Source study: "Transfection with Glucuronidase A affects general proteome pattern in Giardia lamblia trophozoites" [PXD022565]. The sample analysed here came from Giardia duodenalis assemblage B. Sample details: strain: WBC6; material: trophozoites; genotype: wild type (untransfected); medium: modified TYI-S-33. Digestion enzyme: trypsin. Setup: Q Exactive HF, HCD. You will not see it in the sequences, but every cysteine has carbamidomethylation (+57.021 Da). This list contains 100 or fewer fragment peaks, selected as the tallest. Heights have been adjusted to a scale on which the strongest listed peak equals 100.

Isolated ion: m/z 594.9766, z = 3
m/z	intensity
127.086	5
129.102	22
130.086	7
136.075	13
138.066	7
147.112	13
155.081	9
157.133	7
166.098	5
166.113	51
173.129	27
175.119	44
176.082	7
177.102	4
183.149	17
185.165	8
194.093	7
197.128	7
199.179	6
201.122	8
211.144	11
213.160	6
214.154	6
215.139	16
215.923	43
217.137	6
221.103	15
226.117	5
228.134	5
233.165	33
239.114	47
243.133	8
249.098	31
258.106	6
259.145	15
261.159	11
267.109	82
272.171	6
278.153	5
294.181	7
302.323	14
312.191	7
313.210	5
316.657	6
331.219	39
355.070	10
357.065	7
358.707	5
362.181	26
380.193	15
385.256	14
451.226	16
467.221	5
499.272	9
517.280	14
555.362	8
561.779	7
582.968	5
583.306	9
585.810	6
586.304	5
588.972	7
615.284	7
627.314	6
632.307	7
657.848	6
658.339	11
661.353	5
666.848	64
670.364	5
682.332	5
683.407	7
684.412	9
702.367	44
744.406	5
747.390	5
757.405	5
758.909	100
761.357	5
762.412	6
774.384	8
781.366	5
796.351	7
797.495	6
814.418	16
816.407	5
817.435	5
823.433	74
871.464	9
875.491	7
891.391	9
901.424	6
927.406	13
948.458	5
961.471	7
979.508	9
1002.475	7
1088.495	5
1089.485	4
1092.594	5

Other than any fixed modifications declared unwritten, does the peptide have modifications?
No.

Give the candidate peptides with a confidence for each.
HELAPLTLFEDADRR
Certainty: 99%

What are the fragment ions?
758.909 y13 2+, 267.109 b2, 823.433 y14 2+, 666.848 y11 2+, 166.113 y2 2+, 239.114 a2, 702.367 y12 2+, 175.119 y1, 331.219 y2, 233.165 internal LF-CO, 249.098 b2-H2O, 362.181 b3-H2O, 183.149 internal PL-CO, 451.226 b4, 814.418 y14-H2O 2+, 215.139 internal LT, 259.145 y4 2+, 380.193 b3, 517.280 y4, 658.339 y11-NH3 2+, 261.159 internal LF, 211.144 internal PL, 499.272 y4-H2O, 891.391 y7-NH3, 243.133 internal EL, 588.972 precursor-H2O 3+, 294.181 internal PLT-H2O, 561.779 y9 2+, 632.307 y5, 312.191 internal PLT, 197.128 internal LT-H2O, 615.284 y5-NH3, 875.491 b8, 316.657 y5 2+, 762.412 b7, 657.848 y11-H2O 2+, 744.406 b7-H2O, 313.210 y2-H2O, 761.357 y6, 226.117 b4 2+

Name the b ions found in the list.
b2, b3, b4, b7 and b8.